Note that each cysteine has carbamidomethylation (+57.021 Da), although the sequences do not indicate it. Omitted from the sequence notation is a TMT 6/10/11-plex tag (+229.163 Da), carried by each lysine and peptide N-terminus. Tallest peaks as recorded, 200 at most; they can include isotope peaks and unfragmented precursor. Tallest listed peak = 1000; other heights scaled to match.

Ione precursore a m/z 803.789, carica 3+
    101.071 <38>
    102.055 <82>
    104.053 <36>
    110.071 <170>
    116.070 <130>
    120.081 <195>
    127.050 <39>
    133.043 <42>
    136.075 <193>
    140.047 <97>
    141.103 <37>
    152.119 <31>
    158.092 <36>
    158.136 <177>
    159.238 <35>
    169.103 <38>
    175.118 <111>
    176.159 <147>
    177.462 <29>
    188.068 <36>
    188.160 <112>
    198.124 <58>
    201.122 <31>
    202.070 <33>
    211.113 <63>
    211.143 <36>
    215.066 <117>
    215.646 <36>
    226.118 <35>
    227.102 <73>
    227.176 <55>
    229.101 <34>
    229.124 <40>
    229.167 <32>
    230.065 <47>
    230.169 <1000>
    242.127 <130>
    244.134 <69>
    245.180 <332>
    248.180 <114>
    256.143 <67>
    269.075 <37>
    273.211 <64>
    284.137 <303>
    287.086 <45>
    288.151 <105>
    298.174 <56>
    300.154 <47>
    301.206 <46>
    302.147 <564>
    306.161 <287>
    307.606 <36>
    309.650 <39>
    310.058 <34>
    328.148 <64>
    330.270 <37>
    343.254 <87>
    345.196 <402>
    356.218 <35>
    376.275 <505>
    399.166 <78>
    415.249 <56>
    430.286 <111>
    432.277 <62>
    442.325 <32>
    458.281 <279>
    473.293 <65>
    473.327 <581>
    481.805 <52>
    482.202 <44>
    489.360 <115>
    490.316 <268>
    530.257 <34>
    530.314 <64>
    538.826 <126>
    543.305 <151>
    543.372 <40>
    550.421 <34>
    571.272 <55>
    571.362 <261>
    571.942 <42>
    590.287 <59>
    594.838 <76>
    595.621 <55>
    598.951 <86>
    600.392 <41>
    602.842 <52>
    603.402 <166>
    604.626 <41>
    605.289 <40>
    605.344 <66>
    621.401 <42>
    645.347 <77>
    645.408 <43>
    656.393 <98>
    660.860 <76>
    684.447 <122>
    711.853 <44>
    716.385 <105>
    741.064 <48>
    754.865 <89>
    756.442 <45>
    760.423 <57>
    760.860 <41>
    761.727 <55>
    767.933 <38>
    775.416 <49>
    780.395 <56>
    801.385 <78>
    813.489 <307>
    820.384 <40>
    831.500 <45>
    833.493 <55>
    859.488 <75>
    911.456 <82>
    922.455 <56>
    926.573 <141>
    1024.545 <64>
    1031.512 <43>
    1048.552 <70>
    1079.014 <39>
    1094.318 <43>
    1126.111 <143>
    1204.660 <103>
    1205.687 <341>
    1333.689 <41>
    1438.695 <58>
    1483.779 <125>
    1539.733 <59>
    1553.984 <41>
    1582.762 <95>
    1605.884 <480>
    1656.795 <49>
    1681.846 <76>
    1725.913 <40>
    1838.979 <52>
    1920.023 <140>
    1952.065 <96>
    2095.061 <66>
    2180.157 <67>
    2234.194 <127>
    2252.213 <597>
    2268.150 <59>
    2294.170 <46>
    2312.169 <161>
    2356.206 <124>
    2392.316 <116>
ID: DIILEIYDENKDNK (99%)
PTMs: only the fixed ones; Chemical formula: C99[13C]12H180N21[15N]3O34; Monoisotopic mass: 2408.3407 Da; Explained intensity: 33%; Measured neutral mass: 2408.345 Da; Order not shown by the fragments: none
Assigned peaks:
102.055,Imm-E
136.075,Imm-Y
230.169,intact tag
345.196,b1+
356.218,int ILE
376.275,y1+
430.286,a2+
458.281,b2+
473.293,y2-NH3+
481.805,y4++
490.316,y2+
530.314,y5-NH3++
538.826,y5++
543.372,a3+
571.362,b3+
594.838,y6-NH3++
605.344,y3+
660.860,y7++
684.447,b4+
813.489,b5+
926.573,b6+
1204.660,b8+
1205.687,y6+
1483.779,y8+
1725.913,y10+
1838.979,y11+
1920.023,b12+
1952.065,y12+

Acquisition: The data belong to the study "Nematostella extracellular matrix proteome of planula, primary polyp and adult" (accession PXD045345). This sample is of Nematostella vectensis origin. The sample: material: decellularized mesoglea (extracellular matrix). The digesting enzyme was trypsin. The measurements were made on Q Exactive.